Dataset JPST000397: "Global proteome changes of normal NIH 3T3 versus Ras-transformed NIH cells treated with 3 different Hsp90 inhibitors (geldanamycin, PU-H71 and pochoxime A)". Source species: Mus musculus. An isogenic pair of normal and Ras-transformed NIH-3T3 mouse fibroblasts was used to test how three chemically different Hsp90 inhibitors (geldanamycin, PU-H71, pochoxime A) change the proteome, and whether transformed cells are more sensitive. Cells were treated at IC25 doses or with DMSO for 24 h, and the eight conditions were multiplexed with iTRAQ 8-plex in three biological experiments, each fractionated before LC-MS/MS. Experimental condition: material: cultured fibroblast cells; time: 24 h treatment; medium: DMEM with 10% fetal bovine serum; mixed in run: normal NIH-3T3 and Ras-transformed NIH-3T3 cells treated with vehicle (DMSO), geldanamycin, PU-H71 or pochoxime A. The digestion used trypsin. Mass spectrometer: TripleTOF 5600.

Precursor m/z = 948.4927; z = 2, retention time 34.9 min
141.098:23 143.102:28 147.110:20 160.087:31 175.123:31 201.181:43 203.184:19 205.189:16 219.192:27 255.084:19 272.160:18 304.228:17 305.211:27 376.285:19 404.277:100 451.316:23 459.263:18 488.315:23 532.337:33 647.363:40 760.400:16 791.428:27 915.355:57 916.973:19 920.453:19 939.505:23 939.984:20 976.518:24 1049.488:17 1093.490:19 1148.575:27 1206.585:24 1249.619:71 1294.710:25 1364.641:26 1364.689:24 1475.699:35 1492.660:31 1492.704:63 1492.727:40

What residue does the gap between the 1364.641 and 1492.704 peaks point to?
It works out to 128.063, which fits glutamine (Q) (residue mass 128.059).

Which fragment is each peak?
y4 488.315
y7 +SSE 791.428
y8 +E 920.453
y9 +E 1049.488
y10 +V 1148.575
y11 +T 1249.619
y12 +D 1364.641
y13 +Q 1492.704
b1 +[+304.2054]-V 404.277
b2 +Q 532.337
b3 +D 647.363
b6 +TVE 976.518
y13-NH3 1475.699
a1 376.285
p-NH3++ 939.984
tag ion 305.211

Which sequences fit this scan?
[+304.2054]-VQDTVEESSESILR - very strong

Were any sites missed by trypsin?
It has none.

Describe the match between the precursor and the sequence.
By calculation the m/z is 948.4968, which means an error of -4.3 ppm.

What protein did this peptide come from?
Tyrosine-protein phosphatase non-receptor type 2 (Ptpn2, Q06180), residues 332 to 345.

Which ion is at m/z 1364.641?
Peak m/z 1364.641 -> y12: the last 12 residues (DTVEESSESILR), charge 1+.